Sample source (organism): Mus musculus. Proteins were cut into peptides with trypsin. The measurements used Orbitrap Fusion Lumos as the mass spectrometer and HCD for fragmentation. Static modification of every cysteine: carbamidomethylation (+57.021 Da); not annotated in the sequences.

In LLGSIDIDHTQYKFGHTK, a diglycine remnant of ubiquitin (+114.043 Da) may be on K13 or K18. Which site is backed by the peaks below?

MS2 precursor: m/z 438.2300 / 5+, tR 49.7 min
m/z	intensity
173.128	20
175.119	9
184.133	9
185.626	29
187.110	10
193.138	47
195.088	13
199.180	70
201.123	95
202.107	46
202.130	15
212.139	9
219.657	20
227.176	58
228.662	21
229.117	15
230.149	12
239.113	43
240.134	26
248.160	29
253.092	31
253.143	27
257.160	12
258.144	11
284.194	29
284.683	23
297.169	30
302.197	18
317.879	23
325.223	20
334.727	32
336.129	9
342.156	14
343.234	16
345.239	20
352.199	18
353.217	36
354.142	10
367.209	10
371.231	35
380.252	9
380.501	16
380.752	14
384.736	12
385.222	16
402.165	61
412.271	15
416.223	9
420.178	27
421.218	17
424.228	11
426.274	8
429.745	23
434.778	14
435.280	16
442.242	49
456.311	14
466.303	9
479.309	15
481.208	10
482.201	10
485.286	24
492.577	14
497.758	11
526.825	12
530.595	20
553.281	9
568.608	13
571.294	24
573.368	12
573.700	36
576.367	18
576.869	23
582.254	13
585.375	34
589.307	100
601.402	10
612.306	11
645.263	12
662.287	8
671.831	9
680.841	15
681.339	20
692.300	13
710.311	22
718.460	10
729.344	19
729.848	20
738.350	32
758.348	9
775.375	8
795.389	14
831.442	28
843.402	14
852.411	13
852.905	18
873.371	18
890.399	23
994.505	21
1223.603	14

The site of modification is K13; the peptide is LLGSIDIDHTQYK(gg)FGHTK. y2 at 248.160, y4 at 442.242 and y5 at 589.307 will fit K13 but will not fit K18.

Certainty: 99%
Peaks accounted for: 199.180 is a2, 227.176 is b2, 230.149 is y2-H2O, 240.134 is int(LGS-H2O), 248.160 is y2, 258.144 is int(LGS), 284.194 is b3, 336.129 is int(DHT-H2O), 342.156 is int(FGH), 343.234 is a4, 353.217 is b4-H2O, 354.142 is int(DHT), 367.209 is y3-H2O, 371.231 is b4, 385.222 is y3, 416.223 is y6++, 424.228 is y4-H2O, 442.242 is y4, 466.303 is b5-H2O, 482.201 is int(DHTQ), 492.577 is y11+++, 497.758 is y7++, 553.281 is y8-NH3++, 568.608 is y13+++, 571.294 is y5-H2O, 589.307 is y5, 612.306 is y9++, 671.831 is y10-H2O++, 680.841 is y10++, 681.339 is y10++ isotope, 729.344 is y11-H2O++, 729.848 is y11-NH3++, 738.350 is y11++, 831.442 is y6, 843.402 is y13-H2O++, 852.411 is y13++, 852.905 is y13++ isotope, 994.505 is y7, 1223.603 is y9